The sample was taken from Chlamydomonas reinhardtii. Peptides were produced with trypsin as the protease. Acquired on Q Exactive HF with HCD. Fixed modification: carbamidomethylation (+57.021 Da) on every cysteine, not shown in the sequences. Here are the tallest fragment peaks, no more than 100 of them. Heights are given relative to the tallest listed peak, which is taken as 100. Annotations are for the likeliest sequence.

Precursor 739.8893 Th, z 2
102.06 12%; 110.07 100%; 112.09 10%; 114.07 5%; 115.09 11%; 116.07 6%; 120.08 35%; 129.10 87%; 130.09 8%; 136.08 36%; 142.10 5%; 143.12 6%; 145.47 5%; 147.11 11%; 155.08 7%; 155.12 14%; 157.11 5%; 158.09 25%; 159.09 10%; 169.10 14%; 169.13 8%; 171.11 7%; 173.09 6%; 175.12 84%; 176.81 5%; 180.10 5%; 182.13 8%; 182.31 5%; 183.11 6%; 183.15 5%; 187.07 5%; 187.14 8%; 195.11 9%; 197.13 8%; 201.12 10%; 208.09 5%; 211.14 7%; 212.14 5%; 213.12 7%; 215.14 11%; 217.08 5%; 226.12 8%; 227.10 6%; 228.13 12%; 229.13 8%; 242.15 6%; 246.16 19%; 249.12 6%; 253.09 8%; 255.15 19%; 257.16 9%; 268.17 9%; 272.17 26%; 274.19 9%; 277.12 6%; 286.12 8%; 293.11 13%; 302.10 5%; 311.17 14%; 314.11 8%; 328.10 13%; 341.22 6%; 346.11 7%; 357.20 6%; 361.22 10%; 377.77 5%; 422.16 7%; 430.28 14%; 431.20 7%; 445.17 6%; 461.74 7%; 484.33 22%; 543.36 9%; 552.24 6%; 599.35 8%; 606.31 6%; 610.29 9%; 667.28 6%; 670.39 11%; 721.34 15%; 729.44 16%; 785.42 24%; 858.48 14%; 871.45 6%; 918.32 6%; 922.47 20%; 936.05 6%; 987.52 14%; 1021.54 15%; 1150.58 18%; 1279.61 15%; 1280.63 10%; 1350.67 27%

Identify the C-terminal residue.
Arginine [R].

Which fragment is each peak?
175.12 = y1 +R; 274.19 = y2 +V; 430.28 = y4 +GV; 543.36 = y5 +L; 729.44 = y6 +W; 858.48 = y7 +E; 987.52 = y8 +E; 1150.58 = y9 +Y; 1279.61 = y10 +E; 1350.67 = y11 +A; 157.11 = y1-18; 158.09 = y1-17; 257.16 = y2-17; 182.13 = b2-18; 183.11 = b2-17; 311.17 = b3-18; 422.16 = EYE internal; 445.17 = EEW internal; 102.06 = immonium E; 112.09 = immonium R-17; 136.08 = immonium Y; 159.09 = immonium W

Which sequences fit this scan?
KAEYEEWLGVVR 0.99

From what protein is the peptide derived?
Dynein regulatory complex subunit 3 (DRC3, A8IVX2), residues 299 to 310.

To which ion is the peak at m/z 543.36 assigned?
The ion observed at m/z 543.36 is y5. It represents the last 5 residues (LGVVR), charge 1+.